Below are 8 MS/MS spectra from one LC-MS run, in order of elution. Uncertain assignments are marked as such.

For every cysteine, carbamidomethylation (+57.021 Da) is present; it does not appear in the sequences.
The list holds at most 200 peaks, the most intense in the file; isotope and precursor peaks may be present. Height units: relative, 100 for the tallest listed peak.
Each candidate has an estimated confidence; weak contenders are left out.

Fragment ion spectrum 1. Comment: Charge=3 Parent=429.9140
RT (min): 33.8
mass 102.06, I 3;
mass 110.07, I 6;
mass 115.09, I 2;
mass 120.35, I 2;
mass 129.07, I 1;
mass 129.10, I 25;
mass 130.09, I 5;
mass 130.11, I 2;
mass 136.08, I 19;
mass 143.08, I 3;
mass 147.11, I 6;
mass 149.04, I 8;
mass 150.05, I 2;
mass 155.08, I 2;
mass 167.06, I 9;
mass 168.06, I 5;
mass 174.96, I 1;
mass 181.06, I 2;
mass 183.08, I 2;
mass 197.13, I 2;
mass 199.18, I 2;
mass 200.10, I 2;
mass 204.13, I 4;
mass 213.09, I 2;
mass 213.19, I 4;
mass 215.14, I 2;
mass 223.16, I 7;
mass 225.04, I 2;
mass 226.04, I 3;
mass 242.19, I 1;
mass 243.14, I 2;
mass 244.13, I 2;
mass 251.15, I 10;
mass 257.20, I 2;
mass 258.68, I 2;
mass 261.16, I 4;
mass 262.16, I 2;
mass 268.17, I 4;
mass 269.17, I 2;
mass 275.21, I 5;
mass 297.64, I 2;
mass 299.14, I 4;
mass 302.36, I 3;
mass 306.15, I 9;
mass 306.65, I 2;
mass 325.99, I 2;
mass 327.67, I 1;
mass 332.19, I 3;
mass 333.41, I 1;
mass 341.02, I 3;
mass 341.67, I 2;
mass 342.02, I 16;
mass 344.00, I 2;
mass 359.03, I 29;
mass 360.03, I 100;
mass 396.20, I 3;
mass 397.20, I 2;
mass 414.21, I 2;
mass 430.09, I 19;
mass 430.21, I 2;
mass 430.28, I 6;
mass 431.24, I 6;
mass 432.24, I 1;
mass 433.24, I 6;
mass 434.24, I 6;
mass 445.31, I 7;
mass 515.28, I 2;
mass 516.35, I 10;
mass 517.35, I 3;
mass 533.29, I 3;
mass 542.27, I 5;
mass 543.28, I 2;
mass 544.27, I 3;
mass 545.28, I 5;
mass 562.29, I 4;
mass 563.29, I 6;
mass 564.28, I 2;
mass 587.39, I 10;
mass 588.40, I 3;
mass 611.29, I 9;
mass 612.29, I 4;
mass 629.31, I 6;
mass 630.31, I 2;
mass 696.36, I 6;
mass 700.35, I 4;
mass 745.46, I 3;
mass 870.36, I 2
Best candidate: HIYQSAAAGLKK as its M+1 isotope (high, 99%)
PTMs: none; Formula: C58H95N17O16; Observed mass: 1286.720 Da (M+1 peak)
Matched peaks: imm. H (110.07), y1-18 (129.10), y1-17 (130.09), y1-18 iso1 (130.11), imm. Y (136.08), y1 (147.11), int AAG (200.10), b2 (251.15), y2-18 (257.20), y5^2 (258.68), y2 (275.21), b5-18^2 (306.15), b6-18^2 (341.67), b3-18 (396.20), b3-18 iso1 (397.20), b3 (414.21), y4 (445.31), y5 (516.35), y5 iso1 (517.35), b4 (542.27), b4 iso1 (543.28), y6 (587.39), y6 iso1 (588.40), b5-18 (611.29), b5-18 iso1 (612.29), b5 (629.31), b5 iso1 (630.31), b6 (700.35), y8 (745.46)

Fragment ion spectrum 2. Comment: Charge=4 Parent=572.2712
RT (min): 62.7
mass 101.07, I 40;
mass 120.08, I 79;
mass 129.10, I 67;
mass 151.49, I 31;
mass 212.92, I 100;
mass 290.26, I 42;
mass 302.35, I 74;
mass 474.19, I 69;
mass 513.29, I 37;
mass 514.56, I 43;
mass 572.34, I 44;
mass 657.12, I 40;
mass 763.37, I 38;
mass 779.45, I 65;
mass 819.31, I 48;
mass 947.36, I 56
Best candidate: (fo)-HGHNETDQPSFTQPLMYKK (very low, 25%); alternatively HGHNET(fo)DQPSFTQPLMYKK (very low, 10%)
Positional isomers that this scan does not fully resolve.
Observed mass: 2285.056 Da
Matched peaks (best match): imm. Q (101.07), imm. F (120.08), y1-18 (129.10), b4 (474.19), y6 (779.45), b7 (819.31), b8 (947.36)

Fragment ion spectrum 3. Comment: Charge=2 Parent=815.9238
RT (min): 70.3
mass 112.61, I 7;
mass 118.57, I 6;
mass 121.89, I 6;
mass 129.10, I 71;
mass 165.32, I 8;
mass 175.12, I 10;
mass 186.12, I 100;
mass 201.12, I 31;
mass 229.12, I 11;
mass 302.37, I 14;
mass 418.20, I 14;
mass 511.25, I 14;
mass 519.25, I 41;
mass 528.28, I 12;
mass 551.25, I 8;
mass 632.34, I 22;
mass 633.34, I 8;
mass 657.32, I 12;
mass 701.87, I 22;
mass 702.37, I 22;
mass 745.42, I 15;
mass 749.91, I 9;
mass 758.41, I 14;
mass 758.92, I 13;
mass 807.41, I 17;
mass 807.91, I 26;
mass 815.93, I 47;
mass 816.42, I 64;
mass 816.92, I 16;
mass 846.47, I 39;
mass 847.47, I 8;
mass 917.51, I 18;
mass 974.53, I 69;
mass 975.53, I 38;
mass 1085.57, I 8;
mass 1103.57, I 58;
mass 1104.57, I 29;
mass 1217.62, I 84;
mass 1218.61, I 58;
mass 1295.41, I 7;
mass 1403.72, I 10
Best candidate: DIGKNEGATLITGGER (high, 99%)
PTMs: none; Formula: C67H115N21O26; Precursor mass error: +0.5 ppm; Observed mass: 1629.833 Da; Cleavage: one end was not made by the enzyme
Matched peaks: y1 (175.12), int GK (186.12), a2 (201.12), b2 (229.12), y4 (418.20), b5-17 (511.25), y5 (519.25), b5 (528.28), y6 (632.34), y6 iso1 (633.34), b6 (657.32), y14^2 (701.87), y14^2 iso1 (702.37), y7 (745.42), y15^2 (758.41), y15^2 iso1 (758.92), prec-17^2 (807.41), prec-17^2 iso1 (807.91), prec^2 (815.93), prec^2 iso1 (816.42), prec^2 iso2 (816.92), y8 (846.47), y9 (917.51), y10 (974.53), y10 iso1 (975.53), y11-18 (1085.57), y11 (1103.57), y11 iso1 (1104.57), y12 (1217.62), y12 iso1 (1218.61)

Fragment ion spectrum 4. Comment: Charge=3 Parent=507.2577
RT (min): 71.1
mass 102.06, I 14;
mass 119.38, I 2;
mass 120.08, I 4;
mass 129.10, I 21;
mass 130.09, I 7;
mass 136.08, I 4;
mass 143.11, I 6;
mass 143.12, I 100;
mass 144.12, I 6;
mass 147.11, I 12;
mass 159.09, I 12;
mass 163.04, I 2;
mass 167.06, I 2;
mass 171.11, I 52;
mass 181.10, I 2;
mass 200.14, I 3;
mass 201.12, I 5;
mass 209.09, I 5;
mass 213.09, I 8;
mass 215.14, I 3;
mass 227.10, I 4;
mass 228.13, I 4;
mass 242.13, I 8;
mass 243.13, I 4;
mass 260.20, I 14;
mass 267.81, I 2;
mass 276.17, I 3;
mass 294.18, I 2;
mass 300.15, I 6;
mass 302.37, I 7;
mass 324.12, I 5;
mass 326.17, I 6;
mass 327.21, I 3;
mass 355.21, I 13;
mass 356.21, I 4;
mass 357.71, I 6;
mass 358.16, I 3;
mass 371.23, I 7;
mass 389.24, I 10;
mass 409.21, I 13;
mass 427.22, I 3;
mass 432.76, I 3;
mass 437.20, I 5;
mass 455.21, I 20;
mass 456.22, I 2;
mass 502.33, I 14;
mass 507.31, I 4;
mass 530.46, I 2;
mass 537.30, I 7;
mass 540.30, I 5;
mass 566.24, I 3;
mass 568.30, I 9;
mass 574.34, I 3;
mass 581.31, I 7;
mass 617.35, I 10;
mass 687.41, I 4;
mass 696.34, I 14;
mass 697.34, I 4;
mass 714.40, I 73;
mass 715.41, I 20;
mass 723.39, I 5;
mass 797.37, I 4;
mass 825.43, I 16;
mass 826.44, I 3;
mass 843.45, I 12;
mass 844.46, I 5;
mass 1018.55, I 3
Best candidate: (fo)-GRIPEDTWDFKK (medium, 75%)
Observed mass: 1518.751 Da
Matched peaks: imm. E (102.06), imm. F (120.08), y1-18 (129.10), y1-17 (130.09), y1 (147.11), imm. W (159.09), b2 (242.13), a3 (327.21), b3 (355.21), b3 iso1 (356.21), y4 (537.30), b5 (581.31), b6 (696.34), b6 iso1 (697.34), y5 (723.39), b7 (797.37)

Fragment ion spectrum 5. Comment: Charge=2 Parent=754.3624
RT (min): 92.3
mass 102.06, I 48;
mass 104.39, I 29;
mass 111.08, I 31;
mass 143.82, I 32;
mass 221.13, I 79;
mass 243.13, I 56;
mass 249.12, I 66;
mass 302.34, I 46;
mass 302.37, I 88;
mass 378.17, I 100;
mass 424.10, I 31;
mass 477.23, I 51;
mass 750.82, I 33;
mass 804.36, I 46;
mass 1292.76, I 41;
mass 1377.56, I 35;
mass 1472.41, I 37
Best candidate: TFEVINPSTEEEI (fairly high, 90%)
PTMs: none; Formula: C66H102N14O26; Precursor mass error: +0.8 ppm; Observed mass: 1506.710 Da; Cleavage: one end was not made by the enzyme
Matched peaks: imm. E (102.06), a2 (221.13), y2-18 (243.13), b2 (249.12), b3 (378.17), b4 (477.23), y7 (804.36)

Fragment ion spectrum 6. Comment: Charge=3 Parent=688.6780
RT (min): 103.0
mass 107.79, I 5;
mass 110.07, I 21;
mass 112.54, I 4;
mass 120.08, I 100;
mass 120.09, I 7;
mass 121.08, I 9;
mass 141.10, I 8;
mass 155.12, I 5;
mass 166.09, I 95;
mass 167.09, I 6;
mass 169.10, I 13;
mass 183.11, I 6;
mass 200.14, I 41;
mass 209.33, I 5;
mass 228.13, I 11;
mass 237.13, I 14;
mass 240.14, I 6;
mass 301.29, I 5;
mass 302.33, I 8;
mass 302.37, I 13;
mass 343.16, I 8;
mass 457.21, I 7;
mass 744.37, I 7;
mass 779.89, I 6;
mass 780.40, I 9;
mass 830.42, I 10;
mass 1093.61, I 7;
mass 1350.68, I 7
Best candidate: NINDLLNKDFYHATPAAF (fairly high, 90%)
PTMs: none; Formula: C95H138N24O28; Precursor mass error: +0.5 ppm; Observed mass: 2063.012 Da; Cleavage: one end was not made by the enzyme
Matched peaks: imm. H (110.07), imm. F (120.08), imm. F iso1 (121.08), int PA-28 (141.10), y1 (166.09), y1 iso1 (167.09), int PA (169.10), a2 (200.14), b2 (228.13), y2 (237.13), int PAA (240.14), int IND (343.16), b4 (457.21), b12^2 (744.37), b13^2 (779.89), b7-17 (780.40), b14^2 (830.42), b11 (1350.68)

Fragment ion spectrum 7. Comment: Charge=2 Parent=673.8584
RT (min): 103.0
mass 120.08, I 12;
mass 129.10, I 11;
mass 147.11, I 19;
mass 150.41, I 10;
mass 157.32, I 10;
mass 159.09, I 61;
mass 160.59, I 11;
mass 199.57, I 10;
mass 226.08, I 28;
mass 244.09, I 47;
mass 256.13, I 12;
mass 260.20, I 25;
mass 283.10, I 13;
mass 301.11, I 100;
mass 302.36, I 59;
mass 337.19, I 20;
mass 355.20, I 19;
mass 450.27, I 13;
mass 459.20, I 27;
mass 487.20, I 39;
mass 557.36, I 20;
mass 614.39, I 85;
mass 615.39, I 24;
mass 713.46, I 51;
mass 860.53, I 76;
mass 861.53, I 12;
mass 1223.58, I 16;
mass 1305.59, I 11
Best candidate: (fo)-SQGWFVGPTVIK (fairly high, 90%)
PTMs: formylation on the N-terminus; Formula: C64H95N15O17; Precursor mass error: -0.6 ppm; Observed mass: 1345.702 Da
Matched peaks: imm. F (120.08), y1-18 (129.10), y1 (147.11), imm. W (159.09), b2-18 (226.08), b2 (244.09), int GPT (256.13), y2 (260.20), b3-18 (283.10), b3 (301.11), int VGPT (355.20), a4 (459.20), b4 (487.20), y5 (557.36), y6 (614.39), y6 iso1 (615.39), y7 (713.46), y8 (860.53), y8 iso1 (861.53)

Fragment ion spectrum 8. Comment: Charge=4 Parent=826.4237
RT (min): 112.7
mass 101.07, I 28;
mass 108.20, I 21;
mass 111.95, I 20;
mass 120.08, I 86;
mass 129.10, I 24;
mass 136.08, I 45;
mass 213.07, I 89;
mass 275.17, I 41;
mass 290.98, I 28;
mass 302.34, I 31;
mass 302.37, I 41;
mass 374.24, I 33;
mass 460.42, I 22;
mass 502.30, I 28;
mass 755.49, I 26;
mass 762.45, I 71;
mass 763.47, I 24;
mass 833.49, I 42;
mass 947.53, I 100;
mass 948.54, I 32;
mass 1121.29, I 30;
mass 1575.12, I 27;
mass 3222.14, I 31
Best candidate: YSLGATLNNEQITTVDFFQNVNAFLQVGAK (low, 60%)
Observed mass: 3301.666 Da
Matched peaks: imm. Q (101.07), imm. F (120.08), y1-18 (129.10), imm. Y (136.08), y3 (275.17), y4 (374.24), y5 (502.30), y7 (762.45), y8 (833.49), y9 (947.53)

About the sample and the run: organism=Saccharomyces cerevisiae. Digestion protease: trypsin. The mass spectrometer was Orbitrap Exploris 480.